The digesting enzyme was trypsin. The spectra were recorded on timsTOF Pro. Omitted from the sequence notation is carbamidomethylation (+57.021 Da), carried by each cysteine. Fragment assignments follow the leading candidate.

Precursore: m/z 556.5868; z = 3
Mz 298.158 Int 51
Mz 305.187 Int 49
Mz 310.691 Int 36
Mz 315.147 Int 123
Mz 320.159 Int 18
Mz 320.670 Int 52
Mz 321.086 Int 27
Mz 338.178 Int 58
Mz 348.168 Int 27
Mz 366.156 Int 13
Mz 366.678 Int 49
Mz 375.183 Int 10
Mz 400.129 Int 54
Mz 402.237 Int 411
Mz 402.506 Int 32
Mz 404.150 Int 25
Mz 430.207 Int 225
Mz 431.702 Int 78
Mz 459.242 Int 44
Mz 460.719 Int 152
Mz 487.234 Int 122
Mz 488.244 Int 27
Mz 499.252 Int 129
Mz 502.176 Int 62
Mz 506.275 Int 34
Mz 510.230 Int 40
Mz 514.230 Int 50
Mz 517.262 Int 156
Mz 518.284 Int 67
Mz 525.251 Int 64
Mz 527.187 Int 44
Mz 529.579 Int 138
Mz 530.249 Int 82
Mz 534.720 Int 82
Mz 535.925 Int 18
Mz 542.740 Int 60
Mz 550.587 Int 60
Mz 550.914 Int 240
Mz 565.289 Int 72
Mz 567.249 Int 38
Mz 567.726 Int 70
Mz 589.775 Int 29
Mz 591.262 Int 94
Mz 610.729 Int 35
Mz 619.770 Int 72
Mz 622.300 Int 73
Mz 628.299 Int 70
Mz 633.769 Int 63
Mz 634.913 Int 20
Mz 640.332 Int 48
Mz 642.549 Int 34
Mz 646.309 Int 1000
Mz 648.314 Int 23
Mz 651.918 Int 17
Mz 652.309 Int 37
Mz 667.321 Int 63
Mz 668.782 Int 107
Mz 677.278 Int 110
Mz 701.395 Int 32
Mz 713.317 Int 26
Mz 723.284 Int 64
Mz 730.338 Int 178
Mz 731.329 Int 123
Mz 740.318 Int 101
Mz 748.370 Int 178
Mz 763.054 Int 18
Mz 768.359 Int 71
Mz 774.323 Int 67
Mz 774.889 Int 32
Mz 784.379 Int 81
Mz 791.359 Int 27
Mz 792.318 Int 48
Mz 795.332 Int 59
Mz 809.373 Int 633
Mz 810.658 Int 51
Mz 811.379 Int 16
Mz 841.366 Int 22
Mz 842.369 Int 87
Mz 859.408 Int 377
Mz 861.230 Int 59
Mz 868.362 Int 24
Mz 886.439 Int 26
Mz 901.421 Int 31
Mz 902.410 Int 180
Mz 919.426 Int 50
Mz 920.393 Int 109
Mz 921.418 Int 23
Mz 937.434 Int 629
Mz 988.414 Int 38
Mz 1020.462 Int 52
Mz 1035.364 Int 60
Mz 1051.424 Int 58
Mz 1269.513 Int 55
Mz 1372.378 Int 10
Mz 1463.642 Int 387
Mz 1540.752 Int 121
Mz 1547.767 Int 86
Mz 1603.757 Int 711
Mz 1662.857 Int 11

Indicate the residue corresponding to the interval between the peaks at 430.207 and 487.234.
Observed difference: 57.027. Matching residue: glycine (G). Residue mass: 57.021.

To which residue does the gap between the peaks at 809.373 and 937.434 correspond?
Observed difference: 128.061. Matching residue: glutamine (Q). Residue mass: 128.059.

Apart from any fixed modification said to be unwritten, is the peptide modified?
Yes, list oxidation on M6.

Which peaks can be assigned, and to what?
| m/z | ion |
|---|---|
| 305.187 | y3 +TGK |
| 402.237 | y4 +P |
| 517.262 | y5 +D |
| 646.309 | y6 +E |
| 809.373 | y7 +Y |
| 937.434 | y8 +Q |
| 542.740 | y9 2+ +M[+15.9949] |
| 591.262 | y10 2+ +P |
| 619.770 | y11 2+ +G |
| 677.278 | y12 2+ +D |
| 430.207 | b3 +KWD |
| 487.234 | b4 +G |
| 731.329 | b6 +PM[+15.9949] |
| 366.156 | b6 2+ |
| 633.769 | b10 2+ |
| 499.252 | y5-H2O |
| 628.299 | y6-H2O |
| 315.147 | y6-NH3 2+ |
| 791.359 | y7-H2O |
| 919.426 | y8-H2O |
| 920.393 | y8-NH3 |
| 668.782 | y12-NH3 2+ |
| 298.158 | b2-NH3 |
| 567.249 | b5-NH3 |
| 667.321 | b6-CH4SO |
| 713.317 | b6-H2O |
| 841.366 | b7-H2O |
| 842.369 | b7-NH3 |
| 567.726 | b9-NH3 2+ |
| 550.587 | precursor-H2O 3+ |
| 550.914 | precursor-NH3 3+ |

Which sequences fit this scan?
KWDGPM[+15.9949]QYEDPTGK
Confidence: very high
Next best: nothing close

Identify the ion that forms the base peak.
The annotation at m/z 646.309 is y6, which stands for the last 6 residues (EDPTGK), charge 1+.

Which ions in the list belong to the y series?
y3, y4, y5, y6, y7, y8, y9, y10, y11 and y12.

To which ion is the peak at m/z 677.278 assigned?
The ion y12 2+ gives the peak at m/z 677.278; it corresponds to the last 12 residues (DGPMQYEDPTGK), charge 2+.